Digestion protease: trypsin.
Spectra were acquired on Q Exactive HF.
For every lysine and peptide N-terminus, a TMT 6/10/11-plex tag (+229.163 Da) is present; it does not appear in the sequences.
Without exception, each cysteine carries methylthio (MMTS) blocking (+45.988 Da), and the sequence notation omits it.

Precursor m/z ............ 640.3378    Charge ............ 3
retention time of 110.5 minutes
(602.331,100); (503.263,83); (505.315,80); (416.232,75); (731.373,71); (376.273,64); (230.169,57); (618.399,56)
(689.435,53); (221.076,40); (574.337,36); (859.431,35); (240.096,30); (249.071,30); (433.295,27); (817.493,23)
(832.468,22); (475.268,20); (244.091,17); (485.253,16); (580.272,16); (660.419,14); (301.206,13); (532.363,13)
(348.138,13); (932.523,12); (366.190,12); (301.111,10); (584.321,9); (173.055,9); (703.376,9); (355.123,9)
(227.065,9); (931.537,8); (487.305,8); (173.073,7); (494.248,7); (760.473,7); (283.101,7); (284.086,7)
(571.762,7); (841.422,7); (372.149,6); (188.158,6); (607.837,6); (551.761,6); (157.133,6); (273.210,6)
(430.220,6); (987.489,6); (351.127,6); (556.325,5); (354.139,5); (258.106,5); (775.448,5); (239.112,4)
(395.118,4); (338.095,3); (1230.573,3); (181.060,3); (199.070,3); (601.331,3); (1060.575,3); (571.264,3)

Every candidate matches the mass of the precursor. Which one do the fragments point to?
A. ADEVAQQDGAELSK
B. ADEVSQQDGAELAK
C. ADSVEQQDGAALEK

Pick C, ADSVEQQDGAALEK.

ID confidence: 0.99
Fragment annotation: 173.06 internal-DG; 230.17 cleaved tag; 240.10 internal-EQ-H2O; 244.09 internal-QD; 258.11 internal-EQ; 273.21 a1; 301.11 internal-QDG; 301.21 b1; 372.15 internal-QQD; 376.27 y1; 416.23 b2; 475.27 a3; 485.25 b3-H2O; 487.31 y2-H2O; 503.26 b3; 505.32 y2; 574.34 a4; 584.32 b4-H2O; 602.33 b4; 618.40 y3; 689.44 y4; 703.38 a5; 731.37 b5; 760.47 y5; 817.49 y6; 841.42 b6-H2O; 859.43 b6; 932.52 y7; 987.49 b7; 1060.58 y8; 1230.57 b10